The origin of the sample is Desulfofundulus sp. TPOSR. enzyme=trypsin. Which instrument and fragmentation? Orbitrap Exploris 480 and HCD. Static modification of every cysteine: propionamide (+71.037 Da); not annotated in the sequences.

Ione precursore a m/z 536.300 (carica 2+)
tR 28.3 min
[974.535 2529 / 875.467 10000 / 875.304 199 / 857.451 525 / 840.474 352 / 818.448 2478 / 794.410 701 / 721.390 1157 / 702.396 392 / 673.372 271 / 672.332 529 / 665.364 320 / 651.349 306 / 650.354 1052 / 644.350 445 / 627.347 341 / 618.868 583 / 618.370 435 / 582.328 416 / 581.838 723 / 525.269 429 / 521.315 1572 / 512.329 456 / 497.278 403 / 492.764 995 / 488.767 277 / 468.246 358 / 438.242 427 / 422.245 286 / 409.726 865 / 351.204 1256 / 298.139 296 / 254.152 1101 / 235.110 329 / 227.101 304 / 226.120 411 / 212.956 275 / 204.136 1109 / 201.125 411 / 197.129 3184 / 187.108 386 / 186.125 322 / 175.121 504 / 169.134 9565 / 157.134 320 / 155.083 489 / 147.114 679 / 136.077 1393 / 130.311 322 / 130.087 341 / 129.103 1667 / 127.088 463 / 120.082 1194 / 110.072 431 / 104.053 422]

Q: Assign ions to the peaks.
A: y1 at 147.114; y2 at 204.136; y5 at 521.315; y6 at 650.354; y8 at 818.448; y8 2+ at 409.726; y9 at 875.467; y9 2+ at 438.242; y10 at 974.535; b2 at 197.129; b3 at 254.152; b4 at 351.204; b5 at 422.245; b8 at 721.390; y1-H2O at 129.103; y1-NH3 at 130.087; y2-H2O at 186.125; y2-NH3 at 187.108; y9-H2O at 857.451; a2 at 169.134; int. GP-CO at 127.088; int. GP at 155.083; int. GPA at 226.120; int. PAE at 298.139; int. PAEGL at 468.246; immonium F at 120.082

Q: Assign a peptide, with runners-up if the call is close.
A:
  PVGPAEGLFGK, 0.99

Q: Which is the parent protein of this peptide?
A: Polyamine aminopropyltransferase (speE, A0A1M6L4E5, Desulfofundulus thermosubterraneus), residues 159 to 169.

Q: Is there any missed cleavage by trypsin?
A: Missed cleavages: none.

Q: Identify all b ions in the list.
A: b2, b3, b4, b5 and b8.

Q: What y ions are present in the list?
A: y1, y2, y5, y6, y8, y9 and y10.